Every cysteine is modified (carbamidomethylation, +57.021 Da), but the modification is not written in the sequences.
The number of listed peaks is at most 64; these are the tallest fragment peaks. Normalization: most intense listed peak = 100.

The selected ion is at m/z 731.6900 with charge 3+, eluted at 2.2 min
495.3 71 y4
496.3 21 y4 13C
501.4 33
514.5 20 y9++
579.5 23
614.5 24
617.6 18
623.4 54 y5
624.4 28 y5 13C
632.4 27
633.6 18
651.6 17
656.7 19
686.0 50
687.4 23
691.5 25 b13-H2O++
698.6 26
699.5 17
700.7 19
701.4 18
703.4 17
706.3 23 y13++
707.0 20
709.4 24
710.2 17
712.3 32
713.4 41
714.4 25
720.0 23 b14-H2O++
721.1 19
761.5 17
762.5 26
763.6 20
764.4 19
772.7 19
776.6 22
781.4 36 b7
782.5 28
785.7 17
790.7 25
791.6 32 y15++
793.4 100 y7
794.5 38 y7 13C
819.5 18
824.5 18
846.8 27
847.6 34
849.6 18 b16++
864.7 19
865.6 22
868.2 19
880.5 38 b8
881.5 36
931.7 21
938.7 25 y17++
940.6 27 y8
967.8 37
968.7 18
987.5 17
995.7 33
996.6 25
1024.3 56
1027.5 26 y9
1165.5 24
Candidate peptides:
  NSDFFGLVDGLSFGIQYQGK picked at isotope +1 85%
  none of these 15%
Elemental formula: C101H146N24O31
Calculated mass: 2191.0586 Da
Matched intensity: 35%
Backbone bonds with an ion: 9 of 19
Measured neutral mass: 2192.048 Da (M+1 peak)
Order not shown by the fragments: N1-D3, G6-L7, D9-L11, G14-I15, Y17-K20

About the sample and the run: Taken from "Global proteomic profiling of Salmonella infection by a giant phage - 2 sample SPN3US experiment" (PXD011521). Protease used: trypsin. Spectra from LTQ Orbitrap Velos. Fragment tolerance: 0.5 m/z.